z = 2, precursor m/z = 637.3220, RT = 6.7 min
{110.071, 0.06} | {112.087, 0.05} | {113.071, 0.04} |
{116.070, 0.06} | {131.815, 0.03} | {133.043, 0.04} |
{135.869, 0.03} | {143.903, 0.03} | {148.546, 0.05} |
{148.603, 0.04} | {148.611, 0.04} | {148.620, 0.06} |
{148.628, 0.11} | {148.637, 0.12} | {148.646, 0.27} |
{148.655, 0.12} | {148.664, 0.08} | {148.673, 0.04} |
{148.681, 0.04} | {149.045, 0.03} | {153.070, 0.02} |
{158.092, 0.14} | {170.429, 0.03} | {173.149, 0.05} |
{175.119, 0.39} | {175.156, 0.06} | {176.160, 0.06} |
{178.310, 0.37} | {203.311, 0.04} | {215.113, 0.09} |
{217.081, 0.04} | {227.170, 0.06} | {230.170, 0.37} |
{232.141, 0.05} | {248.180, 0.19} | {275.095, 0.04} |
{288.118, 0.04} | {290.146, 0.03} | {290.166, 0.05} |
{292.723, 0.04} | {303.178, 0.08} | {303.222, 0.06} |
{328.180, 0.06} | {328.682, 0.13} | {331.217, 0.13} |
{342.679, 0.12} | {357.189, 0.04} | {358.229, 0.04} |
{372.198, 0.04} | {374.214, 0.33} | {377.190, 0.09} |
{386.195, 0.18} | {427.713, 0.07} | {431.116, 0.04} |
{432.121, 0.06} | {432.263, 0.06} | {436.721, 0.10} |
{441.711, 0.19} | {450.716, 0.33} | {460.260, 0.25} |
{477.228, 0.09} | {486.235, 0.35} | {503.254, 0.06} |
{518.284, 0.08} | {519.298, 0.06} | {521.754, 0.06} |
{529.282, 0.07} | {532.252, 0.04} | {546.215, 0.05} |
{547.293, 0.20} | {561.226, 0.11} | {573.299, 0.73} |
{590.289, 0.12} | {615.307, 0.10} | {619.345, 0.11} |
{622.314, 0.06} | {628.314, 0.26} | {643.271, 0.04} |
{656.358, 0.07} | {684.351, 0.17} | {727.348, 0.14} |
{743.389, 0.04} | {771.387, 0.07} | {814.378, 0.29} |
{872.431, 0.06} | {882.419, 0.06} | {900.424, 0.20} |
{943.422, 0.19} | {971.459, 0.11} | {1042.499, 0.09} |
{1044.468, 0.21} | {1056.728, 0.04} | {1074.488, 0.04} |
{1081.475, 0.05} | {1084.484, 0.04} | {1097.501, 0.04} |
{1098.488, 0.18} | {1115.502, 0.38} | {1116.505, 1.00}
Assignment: (+229.16)-TESHSEAAGR
ID confidence: high
Not ruled out: -
Formula: C48[13C]4H85N16[15N]O20
Calculated monoisotopic mass: 1272.6261 Da
Mass error: +2.6 ppm
Intensity explained: 48%
Backbone bonds with an ion: 9 of 9
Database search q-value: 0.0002
Neutral mass: 1272.629 Da
Order not shown by the fragments: none
Fragment assignments: H immonium = 110.071 | R-17 immonium = 112.087 | y1-17 = 158.092 | y1 = 175.119 | y2-17 = 215.113 | internal-ES = 217.081 | whole tag = 230.170 | y2 = 232.141 | internal-SEA = 288.118 | y3 = 303.178 | a1 = 303.222 | b1 = 331.217 | y4-17 = 357.189 | y4 = 374.214 | b5-18^2 = 377.190 | b5^2 = 386.195 | a2 = 432.263 | b6-18^2 = 441.711 | b6^2 = 450.716 | b2 = 460.260 | b7-18^2 = 477.228 | b7^2 = 486.235 | y5 = 503.254 | a3 = 519.298 | b8^2 = 521.754 | b3-18 = 529.282 | b3 = 547.293 | y6 = 590.289 | precursor-18^2 = 628.314 | a4 = 656.358 | b4 = 684.351 | y7 = 727.348 | a5 = 743.389 | b5 = 771.387 | y8 = 814.378 | a6 = 872.431 | b6-18 = 882.419 | b6 = 900.424 | y9 = 943.422 | b7 = 971.459 | b8 = 1042.499

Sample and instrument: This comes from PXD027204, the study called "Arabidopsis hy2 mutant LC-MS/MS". The sample derives from Arabidopsis thaliana. The study asks how the phytochromobilin synthase gene HY2 takes part in the salt stress response of Arabidopsis. Seedlings of wild type (Col-4) and the hy2 mutant were treated with 200 mM NaCl or water (mock) for 5 h. Proteins were compared by TMT6-labelled quantitative proteomics with peptide pre-fractionation. Sample conditions: strain: Col-4; material: seedlings; genotype: wild type; medium: half-strength Murashige and Skoog, 1% sucrose, agar; fraction: 5. The peptides come from proteins digested with trypsin. Instrument and fragmentation method: Orbitrap Fusion Lumos, HCD.